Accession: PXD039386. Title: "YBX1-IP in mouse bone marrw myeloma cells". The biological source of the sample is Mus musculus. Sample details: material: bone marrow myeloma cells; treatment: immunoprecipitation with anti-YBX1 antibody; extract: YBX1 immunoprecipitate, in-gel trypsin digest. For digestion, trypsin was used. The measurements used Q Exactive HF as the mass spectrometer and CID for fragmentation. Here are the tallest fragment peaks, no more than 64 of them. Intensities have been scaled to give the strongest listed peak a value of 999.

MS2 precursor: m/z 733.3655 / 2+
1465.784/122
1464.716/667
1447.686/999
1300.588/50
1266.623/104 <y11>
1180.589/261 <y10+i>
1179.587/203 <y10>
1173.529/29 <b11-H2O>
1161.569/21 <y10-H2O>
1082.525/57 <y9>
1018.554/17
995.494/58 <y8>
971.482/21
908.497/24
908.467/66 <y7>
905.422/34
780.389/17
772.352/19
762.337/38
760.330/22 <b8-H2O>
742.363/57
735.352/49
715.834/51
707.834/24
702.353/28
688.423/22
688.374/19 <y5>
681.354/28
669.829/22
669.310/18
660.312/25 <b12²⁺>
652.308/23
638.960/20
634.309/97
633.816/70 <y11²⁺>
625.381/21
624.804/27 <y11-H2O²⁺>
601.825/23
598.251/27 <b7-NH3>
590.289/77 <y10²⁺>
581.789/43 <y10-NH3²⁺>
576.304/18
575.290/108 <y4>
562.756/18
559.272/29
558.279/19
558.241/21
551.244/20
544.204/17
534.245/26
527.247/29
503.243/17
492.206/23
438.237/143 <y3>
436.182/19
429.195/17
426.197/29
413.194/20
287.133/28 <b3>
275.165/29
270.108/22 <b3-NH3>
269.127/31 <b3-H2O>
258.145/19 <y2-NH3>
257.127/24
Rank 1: QASPSSGYLHYQK
P(correct): 99%
Mods: none | Elemental formula: C65H96N18O21 | Monoisotopic mass: 1464.6997 Da | Bond coverage: 9 of 12 | Source protein: Antiviral innate immune response effector IFIT1 (Ifit1, Q64282) | Neutral mass: 1464.716 Da | Cleavage: one end was not made by the enzyme